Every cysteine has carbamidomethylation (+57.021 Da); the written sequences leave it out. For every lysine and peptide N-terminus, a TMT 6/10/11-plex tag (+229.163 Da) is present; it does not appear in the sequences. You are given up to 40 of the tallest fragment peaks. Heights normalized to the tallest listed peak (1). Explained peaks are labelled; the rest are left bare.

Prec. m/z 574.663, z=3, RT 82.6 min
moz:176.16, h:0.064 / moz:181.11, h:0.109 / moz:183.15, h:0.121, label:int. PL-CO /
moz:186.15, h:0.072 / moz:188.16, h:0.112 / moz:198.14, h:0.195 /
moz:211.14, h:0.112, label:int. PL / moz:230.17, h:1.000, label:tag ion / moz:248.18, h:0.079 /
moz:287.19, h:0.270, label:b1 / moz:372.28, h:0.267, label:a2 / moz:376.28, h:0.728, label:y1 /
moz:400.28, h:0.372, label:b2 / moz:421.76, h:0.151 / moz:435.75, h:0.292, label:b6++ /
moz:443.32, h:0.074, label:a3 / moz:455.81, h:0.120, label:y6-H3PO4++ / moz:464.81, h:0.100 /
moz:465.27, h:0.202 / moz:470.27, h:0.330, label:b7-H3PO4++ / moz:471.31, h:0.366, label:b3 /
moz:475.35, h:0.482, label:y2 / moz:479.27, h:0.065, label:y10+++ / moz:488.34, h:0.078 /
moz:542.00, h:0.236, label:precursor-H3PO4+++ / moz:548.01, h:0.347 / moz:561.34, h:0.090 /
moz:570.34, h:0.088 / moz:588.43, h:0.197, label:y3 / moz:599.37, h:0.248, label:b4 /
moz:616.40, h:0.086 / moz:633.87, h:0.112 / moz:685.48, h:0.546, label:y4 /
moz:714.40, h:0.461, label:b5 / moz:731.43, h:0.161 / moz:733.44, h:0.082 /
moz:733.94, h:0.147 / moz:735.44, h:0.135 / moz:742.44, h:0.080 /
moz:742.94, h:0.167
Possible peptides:
1. GIAQDRS(+79.97)PLVK, very strong, 99%
Chemical formula: C67[13C]8H131N18[15N]2O23P
Bond coverage: 10 of 10
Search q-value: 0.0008
From protein: Rho GTPase-activating protein 21 (Arhgap21, Q6DFV3)
Position in protein: 604-614
Order taken from the database: none

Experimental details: The sample material stems from Mus musculus. Sample conditions: material: cultured cortical neurons; time: 14-15 days in vitro; medium: Basal Medium Eagle with B-27, FBS, glucose, L-glutamine; extract: phosphopeptide enrichment; mixed conditions: control vector (channels 126-128C) and Slk knockdown shRNA (channels 129N-131). Proteins were subjected to digestion with trypsin. Fragmentation: HCD; instrument: Q Exactive.